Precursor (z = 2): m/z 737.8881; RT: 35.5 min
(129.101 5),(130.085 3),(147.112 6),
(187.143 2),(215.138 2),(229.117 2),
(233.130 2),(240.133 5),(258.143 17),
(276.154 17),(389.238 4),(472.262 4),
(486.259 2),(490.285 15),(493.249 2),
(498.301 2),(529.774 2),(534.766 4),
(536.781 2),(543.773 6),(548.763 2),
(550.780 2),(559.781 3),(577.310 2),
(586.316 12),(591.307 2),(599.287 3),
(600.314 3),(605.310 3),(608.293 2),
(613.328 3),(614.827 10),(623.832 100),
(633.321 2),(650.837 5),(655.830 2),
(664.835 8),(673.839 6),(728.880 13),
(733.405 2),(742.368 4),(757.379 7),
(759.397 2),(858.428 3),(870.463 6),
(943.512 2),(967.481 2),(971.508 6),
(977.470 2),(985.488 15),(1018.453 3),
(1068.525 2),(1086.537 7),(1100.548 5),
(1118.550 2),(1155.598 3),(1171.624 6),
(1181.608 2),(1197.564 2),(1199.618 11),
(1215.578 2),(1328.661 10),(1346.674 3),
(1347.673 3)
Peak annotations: no assignments
Suggested sequence: unassigned
Observed mass: 1473.762 Da

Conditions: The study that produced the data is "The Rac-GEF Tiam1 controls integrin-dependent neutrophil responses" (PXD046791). Taxonomy: Mus musculus. Sample details: material: neutrophils; treatment: fMLP; bait GST-Rac1-G15A; extract: GST-Rac1-G15A pull-down, high-pH reversed-phase fractions. enzyme=trypsin. MS/MS on Orbitrap Fusion Lumos, fragmentation by HCD.